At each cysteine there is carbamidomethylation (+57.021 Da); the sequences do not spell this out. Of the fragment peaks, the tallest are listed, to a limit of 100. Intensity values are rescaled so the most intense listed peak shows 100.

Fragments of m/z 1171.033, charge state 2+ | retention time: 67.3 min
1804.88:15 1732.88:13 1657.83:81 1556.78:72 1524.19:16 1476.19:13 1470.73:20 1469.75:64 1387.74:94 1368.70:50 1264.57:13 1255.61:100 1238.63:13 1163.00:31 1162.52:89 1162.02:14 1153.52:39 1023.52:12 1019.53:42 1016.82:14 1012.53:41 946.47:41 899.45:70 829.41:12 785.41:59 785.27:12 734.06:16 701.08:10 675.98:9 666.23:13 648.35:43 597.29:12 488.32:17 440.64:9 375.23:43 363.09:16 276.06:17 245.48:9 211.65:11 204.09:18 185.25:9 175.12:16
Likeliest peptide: SSCDSFTSTINELNHCLSLR
Match confidence: confident
Mods: only the fixed ones
Molecular formula: C95H153N29O36S2
Calculated mass: 2340.0474 Da
Backbone bonds with an ion: 14 of 19
Precursor neutral mass: 2340.051 Da
Stretches of unproven order: S1-D4, N11-E12, S18-L19
Peak labels: y1 (175.12); int. CD (276.06); int. SCD (363.09); y3 (375.23); y4 (488.32); y5 (648.35); b7 (785.27); y6 (785.41); y14^2 (829.41); y7 (899.45); y16^2 (946.47); y8 (1012.53); parent-H2O^2 (1162.02); parent-NH3^2 (1162.52); y10 (1255.61); y11 (1368.70); y12 (1469.75); y13 (1556.78); y14 (1657.83); y15 (1804.88)

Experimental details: Organism: Homo sapiens. Sample conditions: strain: HCA2-hTert; material: primary fibroblasts; genotype: wild type; treatment: heavy SILAC labeling (13C6 Arg, 13C6 Lys); time: 4 days of labeling; medium: SILAC MEM with 15% dialyzed FBS; setting: confluent quiescent culture; fraction: 6. The spectra were recorded with HCD fragmentation.